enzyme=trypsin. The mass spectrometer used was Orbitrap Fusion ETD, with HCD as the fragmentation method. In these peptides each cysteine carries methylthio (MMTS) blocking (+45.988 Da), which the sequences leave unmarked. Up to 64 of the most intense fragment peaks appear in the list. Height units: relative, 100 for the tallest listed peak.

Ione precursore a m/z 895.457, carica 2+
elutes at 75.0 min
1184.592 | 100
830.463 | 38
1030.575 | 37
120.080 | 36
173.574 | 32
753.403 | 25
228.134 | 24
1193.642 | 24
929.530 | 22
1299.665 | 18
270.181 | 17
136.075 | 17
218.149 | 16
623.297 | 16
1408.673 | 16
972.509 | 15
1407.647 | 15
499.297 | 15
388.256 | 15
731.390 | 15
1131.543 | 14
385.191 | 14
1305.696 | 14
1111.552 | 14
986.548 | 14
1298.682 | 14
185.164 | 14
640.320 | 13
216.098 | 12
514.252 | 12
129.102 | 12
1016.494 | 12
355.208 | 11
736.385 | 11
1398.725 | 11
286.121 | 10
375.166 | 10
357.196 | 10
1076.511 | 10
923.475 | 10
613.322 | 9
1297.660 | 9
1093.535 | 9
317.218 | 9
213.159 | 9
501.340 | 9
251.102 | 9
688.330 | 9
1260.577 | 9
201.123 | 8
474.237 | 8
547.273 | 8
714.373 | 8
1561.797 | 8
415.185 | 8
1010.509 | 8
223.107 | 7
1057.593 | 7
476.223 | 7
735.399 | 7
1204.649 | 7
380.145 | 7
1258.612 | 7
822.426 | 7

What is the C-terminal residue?
The residue is lysine (K).

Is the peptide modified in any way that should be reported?
Negative.

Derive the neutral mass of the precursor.
That works out to 1788.899 Da: (m/z − 1.00728) × 2.

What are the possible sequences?
  LVGLFEDTNLCAIHAK (probable)

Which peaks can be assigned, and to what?
120.080 imm. F | 129.102 y1-18 | 185.164 a2 | 201.123 y2-17 | 213.159 b2 | 218.149 y2 | 270.181 b3 | 355.208 y3 | 688.330 y6 | 1016.494 y9 | 1131.543 y10 | 1260.577 y11 | 1407.647 y12

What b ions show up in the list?
b2 and b3.

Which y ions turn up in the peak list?
y2, y3, y6, y9, y10, y11 and y12.